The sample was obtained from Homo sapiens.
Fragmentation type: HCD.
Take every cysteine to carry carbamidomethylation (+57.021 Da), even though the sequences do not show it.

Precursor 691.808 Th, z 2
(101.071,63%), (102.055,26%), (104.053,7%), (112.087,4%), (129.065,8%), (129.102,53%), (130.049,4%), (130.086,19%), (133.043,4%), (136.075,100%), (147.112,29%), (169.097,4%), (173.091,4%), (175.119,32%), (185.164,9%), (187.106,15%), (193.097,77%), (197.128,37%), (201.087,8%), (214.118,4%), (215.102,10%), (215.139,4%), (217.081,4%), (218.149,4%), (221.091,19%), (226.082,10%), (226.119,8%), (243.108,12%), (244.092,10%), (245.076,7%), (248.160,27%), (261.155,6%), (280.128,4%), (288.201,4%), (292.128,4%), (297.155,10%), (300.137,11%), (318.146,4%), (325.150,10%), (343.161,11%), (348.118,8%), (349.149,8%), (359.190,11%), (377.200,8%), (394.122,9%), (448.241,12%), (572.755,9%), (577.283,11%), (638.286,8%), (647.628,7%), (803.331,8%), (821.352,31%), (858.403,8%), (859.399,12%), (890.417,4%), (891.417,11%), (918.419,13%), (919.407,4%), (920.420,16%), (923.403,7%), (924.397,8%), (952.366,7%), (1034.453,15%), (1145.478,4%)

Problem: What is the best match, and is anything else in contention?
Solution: GYQNVEDEAETK
Confidence: 0.99

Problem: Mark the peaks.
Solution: 147.11 [y1], 248.16 [y2], 377.20 [y3], 448.24 [y4], 577.28 [y5], 821.35 [y7], 920.42 [y8], 1034.45 [y9], 221.09 [b2], 349.15 [b3], 129.10 [y1-H2O], 130.09 [y1-NH3], 359.19 [y3-H2O], 803.33 [y7-H2O], 1145.48 [y10-NH3], 572.76 [y10-H2O 2+], 193.10 [a2], 173.09 [int. EA-CO], 201.09 [int. EA], 214.12 [int. NV], 217.08 [int. ED-CO], 243.11 [int. QN], 245.08 [int. ED], 292.13 [int. YQ], 325.15 [int. NVE-H2O], 343.16 [int. NVE], 101.07 [immonium Q], 102.06 [immonium E], 136.08 [immonium Y]

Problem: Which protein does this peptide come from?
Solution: Paralemmin-1 (PALM, O75781), residues 304 to 315.